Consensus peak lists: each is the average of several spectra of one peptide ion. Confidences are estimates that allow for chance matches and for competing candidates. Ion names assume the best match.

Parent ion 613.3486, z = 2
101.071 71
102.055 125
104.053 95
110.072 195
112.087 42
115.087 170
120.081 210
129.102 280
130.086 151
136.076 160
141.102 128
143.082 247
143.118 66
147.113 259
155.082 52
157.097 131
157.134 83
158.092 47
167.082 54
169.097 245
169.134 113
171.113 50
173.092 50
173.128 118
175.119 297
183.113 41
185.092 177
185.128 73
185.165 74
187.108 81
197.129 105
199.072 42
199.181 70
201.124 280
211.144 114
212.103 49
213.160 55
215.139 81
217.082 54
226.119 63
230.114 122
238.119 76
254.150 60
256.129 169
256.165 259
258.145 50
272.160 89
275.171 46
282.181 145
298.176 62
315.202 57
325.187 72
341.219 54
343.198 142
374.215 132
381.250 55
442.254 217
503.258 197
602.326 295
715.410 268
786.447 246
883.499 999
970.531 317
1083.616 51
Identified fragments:
* 175.12 = y1
* 374.22 = y3
* 503.26 = y4
* 602.33 = y5
* 715.41 = y6
* 786.45 = y7
* 883.50 = y8
* 442.25 = y8^2
* 970.53 = y9
* 1083.62 = y10
* 143.08 = b2
* 256.17 = b3
* 343.20 = b4
* 158.09 = y1-17
* 325.19 = b4-18
* 115.09 = a2
* 315.20 = a4
* 141.10 = int PA-28
* 157.10 = int SP-28
* 157.13 = int AL-28
* 167.08 = int SP-18
* 169.10 = int PA
* 173.13 = int LS-28
* 183.11 = int LS-18
* 185.09 = int SP
* 185.13 = int AL
* 185.17 = int LV-28
* 201.12 = int LS
* 213.16 = int LV
* 238.12 = int SPA-18
* 254.15 = int ALS-18
* 256.13 = int SPA
* 272.16 = int ALS
* 282.18 = int PAL
* 298.18 = int LSP
* 381.25 = int PALV
* 101.07 = Imm-Q
* 102.06 = Imm-E
* 112.09 = Imm-R-17
Ranked matches:
1) AALSPALVEAQR | 0.99
Modified residues: none
Chemical formula: C53H92N16O17
Organism: Escherichia coli
Residues the ladder does not order: A10-Q11

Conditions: Sample from Escherichia coli. Fragmented using HCD.